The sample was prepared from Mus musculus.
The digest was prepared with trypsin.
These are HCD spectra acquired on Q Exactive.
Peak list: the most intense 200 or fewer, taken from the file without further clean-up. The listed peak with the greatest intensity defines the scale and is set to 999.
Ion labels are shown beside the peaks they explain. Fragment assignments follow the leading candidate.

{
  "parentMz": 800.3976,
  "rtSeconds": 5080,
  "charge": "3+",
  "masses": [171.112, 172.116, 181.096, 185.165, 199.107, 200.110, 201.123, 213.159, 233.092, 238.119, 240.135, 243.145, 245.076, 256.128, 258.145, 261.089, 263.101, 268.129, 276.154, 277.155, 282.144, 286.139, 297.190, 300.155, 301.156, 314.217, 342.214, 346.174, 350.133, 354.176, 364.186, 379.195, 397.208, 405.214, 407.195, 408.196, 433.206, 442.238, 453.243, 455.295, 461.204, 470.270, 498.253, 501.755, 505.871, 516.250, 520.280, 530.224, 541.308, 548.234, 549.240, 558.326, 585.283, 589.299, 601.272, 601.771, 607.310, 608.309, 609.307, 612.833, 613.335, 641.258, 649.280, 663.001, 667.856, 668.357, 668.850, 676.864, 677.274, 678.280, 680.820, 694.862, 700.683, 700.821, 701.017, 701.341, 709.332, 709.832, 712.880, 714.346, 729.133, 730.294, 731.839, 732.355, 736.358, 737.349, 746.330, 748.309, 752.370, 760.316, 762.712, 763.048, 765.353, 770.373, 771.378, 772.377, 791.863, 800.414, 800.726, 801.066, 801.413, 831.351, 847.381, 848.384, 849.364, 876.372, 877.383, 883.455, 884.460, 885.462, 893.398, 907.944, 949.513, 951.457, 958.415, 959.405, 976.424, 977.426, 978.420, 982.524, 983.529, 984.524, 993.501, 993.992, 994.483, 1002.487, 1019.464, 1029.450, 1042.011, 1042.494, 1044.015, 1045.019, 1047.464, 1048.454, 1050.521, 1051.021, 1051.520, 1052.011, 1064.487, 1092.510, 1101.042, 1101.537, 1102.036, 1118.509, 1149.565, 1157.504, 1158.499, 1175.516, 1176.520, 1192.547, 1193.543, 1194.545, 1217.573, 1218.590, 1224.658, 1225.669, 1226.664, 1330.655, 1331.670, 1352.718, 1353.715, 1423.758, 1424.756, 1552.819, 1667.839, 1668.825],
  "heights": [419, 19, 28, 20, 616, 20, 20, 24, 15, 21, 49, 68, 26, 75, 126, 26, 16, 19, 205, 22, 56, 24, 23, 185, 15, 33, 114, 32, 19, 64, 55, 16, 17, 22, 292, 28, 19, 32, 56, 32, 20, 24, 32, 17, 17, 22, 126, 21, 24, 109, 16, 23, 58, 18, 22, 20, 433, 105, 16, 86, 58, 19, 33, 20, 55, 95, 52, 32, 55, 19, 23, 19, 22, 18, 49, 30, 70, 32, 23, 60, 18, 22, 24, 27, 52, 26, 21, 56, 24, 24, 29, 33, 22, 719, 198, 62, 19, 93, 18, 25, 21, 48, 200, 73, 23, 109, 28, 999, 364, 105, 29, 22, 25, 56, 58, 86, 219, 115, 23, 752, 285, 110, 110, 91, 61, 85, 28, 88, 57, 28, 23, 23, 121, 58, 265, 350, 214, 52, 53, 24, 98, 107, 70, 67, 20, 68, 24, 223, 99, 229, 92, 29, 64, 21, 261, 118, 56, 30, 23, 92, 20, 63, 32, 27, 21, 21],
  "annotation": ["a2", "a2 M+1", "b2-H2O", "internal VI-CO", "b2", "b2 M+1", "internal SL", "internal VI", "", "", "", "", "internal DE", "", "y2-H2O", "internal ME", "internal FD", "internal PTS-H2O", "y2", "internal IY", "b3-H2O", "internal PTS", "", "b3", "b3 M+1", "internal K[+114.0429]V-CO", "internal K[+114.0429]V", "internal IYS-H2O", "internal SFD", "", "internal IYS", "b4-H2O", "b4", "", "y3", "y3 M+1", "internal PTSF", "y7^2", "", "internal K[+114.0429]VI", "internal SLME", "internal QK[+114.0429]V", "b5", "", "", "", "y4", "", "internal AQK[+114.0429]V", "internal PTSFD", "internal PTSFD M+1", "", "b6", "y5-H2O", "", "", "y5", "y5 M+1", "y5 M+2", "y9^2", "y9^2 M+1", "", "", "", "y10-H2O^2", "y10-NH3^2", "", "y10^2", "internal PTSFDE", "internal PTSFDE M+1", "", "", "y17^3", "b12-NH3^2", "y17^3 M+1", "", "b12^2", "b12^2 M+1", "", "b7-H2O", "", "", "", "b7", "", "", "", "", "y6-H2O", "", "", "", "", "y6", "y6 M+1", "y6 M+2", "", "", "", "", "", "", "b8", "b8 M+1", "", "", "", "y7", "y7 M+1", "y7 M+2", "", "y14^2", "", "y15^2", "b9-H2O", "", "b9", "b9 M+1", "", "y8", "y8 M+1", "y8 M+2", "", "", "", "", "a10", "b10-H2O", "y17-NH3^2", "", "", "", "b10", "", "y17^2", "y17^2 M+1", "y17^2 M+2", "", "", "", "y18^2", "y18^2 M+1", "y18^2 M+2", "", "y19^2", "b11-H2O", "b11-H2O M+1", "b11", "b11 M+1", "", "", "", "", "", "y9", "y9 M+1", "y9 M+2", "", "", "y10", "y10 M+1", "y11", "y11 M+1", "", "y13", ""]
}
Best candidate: TPTPTSFDEAQK[+114.0429]VIYSLMEK
Probability: 99%
Runners-up: none
Formula: C106H167N25O36S
Backbone bonds with an ion: 18 of 19
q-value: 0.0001
Source protein: Regulator of G-protein signaling 1 (Rgs1, Q9JL25)
Position in protein: 165-184
Residues the ladder does not order: E19-K20